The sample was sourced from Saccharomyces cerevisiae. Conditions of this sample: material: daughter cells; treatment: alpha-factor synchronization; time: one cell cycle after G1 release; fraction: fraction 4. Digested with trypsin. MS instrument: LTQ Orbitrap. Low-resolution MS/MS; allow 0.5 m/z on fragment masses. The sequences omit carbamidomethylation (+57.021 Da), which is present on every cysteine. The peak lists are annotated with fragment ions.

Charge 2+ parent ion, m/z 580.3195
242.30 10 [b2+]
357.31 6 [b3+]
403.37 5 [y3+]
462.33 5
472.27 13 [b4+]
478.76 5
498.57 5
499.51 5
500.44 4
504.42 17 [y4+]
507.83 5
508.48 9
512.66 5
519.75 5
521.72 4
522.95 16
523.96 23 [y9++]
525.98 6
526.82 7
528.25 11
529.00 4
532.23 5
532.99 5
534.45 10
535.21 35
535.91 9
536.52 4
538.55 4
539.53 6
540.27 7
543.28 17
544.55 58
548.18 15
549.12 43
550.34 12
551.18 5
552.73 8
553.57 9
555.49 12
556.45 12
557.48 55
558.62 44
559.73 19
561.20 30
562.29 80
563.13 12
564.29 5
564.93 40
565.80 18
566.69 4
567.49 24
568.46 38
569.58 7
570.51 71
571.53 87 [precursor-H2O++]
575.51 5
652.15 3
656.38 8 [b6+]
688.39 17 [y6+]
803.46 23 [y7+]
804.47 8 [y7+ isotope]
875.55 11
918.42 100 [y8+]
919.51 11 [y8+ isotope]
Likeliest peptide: LKDDIATVER
Estimated probability: 0.99
Modifications: none
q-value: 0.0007
Protein match: Protein CMS1 (CMS1, Q07897)
Residues: 196-205
Observed mass: 1158.624 Da